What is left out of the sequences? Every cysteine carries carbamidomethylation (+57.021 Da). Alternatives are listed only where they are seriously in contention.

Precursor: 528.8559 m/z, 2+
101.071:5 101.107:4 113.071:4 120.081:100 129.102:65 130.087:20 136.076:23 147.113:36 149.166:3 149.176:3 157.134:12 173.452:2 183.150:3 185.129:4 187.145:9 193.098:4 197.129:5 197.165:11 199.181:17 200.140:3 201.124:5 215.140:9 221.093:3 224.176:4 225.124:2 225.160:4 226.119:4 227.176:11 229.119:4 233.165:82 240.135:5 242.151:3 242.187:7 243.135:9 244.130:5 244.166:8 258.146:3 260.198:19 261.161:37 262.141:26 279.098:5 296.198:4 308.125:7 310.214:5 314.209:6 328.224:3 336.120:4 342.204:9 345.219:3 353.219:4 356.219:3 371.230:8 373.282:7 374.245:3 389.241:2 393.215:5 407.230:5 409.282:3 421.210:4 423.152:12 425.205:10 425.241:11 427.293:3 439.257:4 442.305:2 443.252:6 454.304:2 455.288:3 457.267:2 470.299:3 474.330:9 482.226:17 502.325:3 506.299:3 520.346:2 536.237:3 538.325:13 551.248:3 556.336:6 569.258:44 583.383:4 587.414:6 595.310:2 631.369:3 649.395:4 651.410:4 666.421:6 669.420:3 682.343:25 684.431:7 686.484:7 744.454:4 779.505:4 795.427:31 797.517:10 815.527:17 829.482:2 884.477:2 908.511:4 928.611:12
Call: KLEVLTLLK
Estimated confidence: 0.99
Theoretical neutral mass: 1055.6954 Da
Share of listed intensity explained: 31%
Bond coverage: 8 of 8
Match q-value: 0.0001
From protein: GTP cyclohydrolase 1 (folE, Q8RH43)
Precursor neutral mass: 1055.697 Da
Residues the ladder does not order: none
Peak annotations:
147.113: y1
260.198: y2
373.282: y3
474.330: y4
587.414: y5
686.484: y6
815.527: y7
928.611: y8
242.187: b2
371.230: b3
470.299: b4
583.383: b5
684.431: b6
797.517: b7
129.102: y1-H2O
130.087: y1-NH3
224.176: b2-H2O
225.160: b2-NH3
353.219: b3-H2O
666.421: b6-H2O
779.505: b7-H2O
101.107: a1
442.305: a4
520.346: prec-NH3²⁺
296.198: int VLT-H2O
310.214: int LTL-H2O
314.209: int VLT
328.224: int LTL
342.204: int LEV
427.293: int VLTL
443.252: int EVLT
455.288: int LEVL
Probable second peptide in the scan: FLLLSGYDK (2+), giving b2 261.161, y2 262.141, b3 374.245, y3 425.205, y4 482.226, y5 569.258, y6 682.343, y7 795.427, y8 908.511

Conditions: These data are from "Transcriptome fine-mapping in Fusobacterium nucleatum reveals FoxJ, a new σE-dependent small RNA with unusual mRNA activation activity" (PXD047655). Material from Fusobacterium nucleatum subsp. nucleatum ATCC 23726 was analysed. Experimental condition: strain: ATCC 23726; material: cells; genome: NZ_CP028109.1. Digestion protease: trypsin. For these measurements the instrument was Orbitrap Fusion and fragmentation was done by HCD.